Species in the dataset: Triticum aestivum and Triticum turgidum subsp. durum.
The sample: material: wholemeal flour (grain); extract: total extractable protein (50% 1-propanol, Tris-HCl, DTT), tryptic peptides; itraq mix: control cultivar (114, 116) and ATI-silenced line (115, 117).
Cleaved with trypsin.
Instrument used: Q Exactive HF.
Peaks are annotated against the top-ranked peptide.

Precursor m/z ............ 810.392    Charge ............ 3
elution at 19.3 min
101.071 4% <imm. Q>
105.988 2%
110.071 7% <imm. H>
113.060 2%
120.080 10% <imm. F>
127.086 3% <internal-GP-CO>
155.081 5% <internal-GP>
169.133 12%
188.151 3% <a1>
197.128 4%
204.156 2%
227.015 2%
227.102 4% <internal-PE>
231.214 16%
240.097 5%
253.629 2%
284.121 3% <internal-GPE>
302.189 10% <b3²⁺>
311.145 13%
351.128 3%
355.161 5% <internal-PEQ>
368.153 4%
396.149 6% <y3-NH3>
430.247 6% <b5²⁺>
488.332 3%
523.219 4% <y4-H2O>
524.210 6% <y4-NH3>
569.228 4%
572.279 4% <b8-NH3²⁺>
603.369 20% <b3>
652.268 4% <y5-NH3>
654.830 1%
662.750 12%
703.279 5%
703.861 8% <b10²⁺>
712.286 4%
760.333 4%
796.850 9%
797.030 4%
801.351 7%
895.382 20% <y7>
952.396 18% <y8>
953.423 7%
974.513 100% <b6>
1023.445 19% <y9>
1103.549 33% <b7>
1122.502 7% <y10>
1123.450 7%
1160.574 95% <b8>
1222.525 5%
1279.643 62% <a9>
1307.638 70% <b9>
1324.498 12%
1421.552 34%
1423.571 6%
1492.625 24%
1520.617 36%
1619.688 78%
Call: (itraq4)-AK(itraq4)DQQDEGFVAGPEQQQEH
P(correct): 99%
Chemical formula: C97[13C]6H157N29[15N]2O37; Theoretical neutral mass: 2428.1499 Da; Matched intensity: 62%; Cleavages seen: 9 of 18; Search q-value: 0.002; Precursor neutral mass: 2428.154 Da